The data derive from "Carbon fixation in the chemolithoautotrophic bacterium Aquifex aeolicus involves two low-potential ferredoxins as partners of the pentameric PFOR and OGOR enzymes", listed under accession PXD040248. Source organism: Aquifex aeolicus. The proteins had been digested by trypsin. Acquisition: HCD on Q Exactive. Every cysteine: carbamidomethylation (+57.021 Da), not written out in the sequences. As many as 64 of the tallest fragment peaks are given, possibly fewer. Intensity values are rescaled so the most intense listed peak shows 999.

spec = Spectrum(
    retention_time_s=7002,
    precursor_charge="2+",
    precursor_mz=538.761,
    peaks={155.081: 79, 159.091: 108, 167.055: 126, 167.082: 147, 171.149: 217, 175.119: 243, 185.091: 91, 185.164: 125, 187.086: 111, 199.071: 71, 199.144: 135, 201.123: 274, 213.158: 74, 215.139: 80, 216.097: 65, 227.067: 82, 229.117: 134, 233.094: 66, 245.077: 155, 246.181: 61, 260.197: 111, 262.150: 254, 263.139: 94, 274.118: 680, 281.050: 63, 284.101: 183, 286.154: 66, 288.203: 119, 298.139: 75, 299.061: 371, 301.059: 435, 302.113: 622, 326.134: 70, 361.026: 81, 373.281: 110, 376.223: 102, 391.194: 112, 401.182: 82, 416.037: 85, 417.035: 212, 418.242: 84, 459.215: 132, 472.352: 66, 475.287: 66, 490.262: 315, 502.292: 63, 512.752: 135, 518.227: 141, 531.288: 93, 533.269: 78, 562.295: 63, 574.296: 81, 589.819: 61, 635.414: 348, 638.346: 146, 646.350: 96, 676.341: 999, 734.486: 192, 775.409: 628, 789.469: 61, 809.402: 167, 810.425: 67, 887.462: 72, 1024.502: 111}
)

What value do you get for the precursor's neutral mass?
1075.507 Da, from (m/z − 1.00728) × 2.

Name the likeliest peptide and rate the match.
DWVWVESR (prob. 99%)

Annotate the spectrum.
ion	m/z
Imm-W	159.091
y1	175.119
y2	262.150
a2	274.118
b2-H2O	284.101
b2	302.113
y3	391.194
b3	401.182
y4	490.262
y5	676.341
y6	775.409

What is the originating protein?
DMSO reductase chain A (dmsA, O67280), residues 862 to 869.

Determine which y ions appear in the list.
y1, y2, y3, y4, y5 and y6.

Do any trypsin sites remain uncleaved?
None.